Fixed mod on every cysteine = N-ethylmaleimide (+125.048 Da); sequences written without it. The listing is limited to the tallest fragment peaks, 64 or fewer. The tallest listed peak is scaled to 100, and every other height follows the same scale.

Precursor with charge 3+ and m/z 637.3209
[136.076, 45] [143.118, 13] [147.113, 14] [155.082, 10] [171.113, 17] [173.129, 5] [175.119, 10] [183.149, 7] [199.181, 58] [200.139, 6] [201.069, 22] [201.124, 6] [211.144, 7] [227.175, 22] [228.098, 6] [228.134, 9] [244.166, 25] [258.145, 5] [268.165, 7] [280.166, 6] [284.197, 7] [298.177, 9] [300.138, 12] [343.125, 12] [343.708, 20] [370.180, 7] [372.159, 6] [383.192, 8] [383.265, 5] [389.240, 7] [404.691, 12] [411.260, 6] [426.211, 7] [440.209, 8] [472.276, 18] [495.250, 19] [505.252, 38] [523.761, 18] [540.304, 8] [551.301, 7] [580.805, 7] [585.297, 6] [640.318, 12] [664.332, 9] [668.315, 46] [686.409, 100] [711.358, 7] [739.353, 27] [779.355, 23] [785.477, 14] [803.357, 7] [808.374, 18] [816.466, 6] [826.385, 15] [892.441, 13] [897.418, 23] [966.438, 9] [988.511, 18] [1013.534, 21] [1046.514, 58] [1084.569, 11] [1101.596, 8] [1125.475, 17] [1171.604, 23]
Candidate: RFSNYASACVPSLLEK (very strong, 99%)
Intensity explained: 59%; Bonds covered: 9 of 15; Measured neutral mass: 1908.941 Da
Ions assigned: 686.409 y6; 199.181 int(LL-CO); 668.315 b5; 136.076 imm(Y); 505.252 b4; 739.353 b6; 1171.604 y10; 897.418 b8; 227.175 int(LL); 1013.534 y8; 343.708 y6^2; 808.374 b7-H2O; 1125.475 b9; 826.385 b7; 147.113 y1; 785.477 y7; 640.318 a5; 404.691 b7-H2O^2; 1084.569 y9; 298.177 int(PSL); 540.304 int(PSLLE); 440.209 b8-H2O^2; 370.180 b6^2; 711.358 a6; 389.240 y3; 411.260 int(PSLL); 280.166 int(PSL-H2O); 201.124 int(SL); 173.129 int(SL-CO); 258.145 y2-H2O

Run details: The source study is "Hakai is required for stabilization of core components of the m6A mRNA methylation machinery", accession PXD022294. The analysed material came from Drosophila melanogaster. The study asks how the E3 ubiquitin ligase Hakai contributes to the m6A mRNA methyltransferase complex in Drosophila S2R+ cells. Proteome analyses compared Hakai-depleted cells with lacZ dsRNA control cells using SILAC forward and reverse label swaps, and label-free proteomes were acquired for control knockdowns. The sample: strain: S2R+; material: cells; genotype: control knockdown (lacZ dsRNA). Protease used: trypsin. The spectra come from Q Exactive Plus, and fragmentation was by HCD.